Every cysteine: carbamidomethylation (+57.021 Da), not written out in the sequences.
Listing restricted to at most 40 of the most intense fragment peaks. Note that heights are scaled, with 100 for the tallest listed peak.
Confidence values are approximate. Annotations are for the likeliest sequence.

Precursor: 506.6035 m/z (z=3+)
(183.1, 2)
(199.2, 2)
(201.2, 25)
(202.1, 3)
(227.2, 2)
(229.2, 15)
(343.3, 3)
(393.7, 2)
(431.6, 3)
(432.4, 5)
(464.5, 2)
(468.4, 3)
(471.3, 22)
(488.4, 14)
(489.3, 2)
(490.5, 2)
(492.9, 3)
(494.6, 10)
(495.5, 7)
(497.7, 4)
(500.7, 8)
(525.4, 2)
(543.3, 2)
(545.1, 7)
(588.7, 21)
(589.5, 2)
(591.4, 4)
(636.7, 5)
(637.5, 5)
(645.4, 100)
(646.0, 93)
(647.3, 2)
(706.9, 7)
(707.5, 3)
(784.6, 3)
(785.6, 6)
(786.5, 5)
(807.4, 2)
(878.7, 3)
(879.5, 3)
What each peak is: 494.6 y(4); 591.4 y(5); 488.4 y(8)(2+); 545.1 y(9)(2+); 588.7 y(10)(2+); 645.4 y(11)(2+); 229.2 b(2); 343.3 b(3); 543.3 b(5); 201.2 a(2)
Call: DINSLIRDPEAFK
Probability correct: 0.99
Alternatives: none found
Modified residues: none; Monoisotopic mass: 1516.7886 Da; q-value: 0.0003; From protein: Adenine phosphoribosyltransferase (apt, A0AAC9W333); Residues: 22-34; Order not shown by the fragments: D1-I2, I6-D8, E10-K13

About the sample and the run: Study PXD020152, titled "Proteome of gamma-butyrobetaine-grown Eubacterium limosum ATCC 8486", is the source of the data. The sample was obtained from Eubacterium limosum. Recorded for this sample: strain: ATCC 8486; genome: CP019962.1; material: cells; treatment: gamma-butyrobetaine as growth substrate; dose: 50 mM; medium: defined anaerobic low salt medium. Proteins were proteolysed with trypsin. Run on Orbitrap Fusion. Fragment m/z values are accurate only to about 0.5.